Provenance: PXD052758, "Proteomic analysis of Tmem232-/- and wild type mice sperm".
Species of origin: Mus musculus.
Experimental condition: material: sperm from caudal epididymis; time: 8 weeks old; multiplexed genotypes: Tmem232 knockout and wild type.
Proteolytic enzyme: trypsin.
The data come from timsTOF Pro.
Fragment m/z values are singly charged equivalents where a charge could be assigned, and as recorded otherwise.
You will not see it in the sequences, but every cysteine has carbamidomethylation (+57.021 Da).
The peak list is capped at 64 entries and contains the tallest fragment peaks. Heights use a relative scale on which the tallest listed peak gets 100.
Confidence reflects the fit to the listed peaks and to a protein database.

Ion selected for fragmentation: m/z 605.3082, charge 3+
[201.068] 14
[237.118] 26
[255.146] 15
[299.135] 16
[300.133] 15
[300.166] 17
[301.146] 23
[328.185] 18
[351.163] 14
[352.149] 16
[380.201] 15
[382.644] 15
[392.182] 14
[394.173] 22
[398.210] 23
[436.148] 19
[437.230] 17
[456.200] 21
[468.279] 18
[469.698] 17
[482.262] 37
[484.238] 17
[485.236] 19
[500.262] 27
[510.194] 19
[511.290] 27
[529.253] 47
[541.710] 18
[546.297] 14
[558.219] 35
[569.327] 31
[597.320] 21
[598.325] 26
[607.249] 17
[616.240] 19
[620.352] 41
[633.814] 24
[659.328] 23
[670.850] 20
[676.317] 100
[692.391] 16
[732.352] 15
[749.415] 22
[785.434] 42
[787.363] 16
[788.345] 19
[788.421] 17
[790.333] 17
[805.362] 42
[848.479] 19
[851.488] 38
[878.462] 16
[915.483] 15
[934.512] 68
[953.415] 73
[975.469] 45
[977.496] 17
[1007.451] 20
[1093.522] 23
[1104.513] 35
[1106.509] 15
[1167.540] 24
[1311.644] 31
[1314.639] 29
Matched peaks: y4+ = 398.21 | y5+ = 529.25 | y6+ = 676.32 | y7+ = 805.36 | y9+ = 975.47 | y10+ = 1104.51 | y12+ = 1314.64 | b4+ = 500.26 | b5+ = 597.32 | y4-H2O+ = 380.20 | y7-H2O+ = 787.36 | y7-NH3+ = 788.35 | y7-H2O++ = 394.17 | b4-H2O+ = 482.26 | b6-H2O+ = 692.39 | b8-H2O+ = 878.46 | a5+ = 569.33 | int. KEIP = 468.28
Call: EKEIPIEGLEFMGHGK
Confidence in the match: 99%
Modifications: none
Calculated monoisotopic mass: 1812.9080 Da
Error: -2.9 ppm
Bond coverage: 8 of 15
From protein: TP53-regulated inhibitor of apoptosis 1 (Triap1, Q9D8Z2)
Organism: Mus musculus
Residues whose order the peaks leave open: E1-I4, G8-L9, G13-K16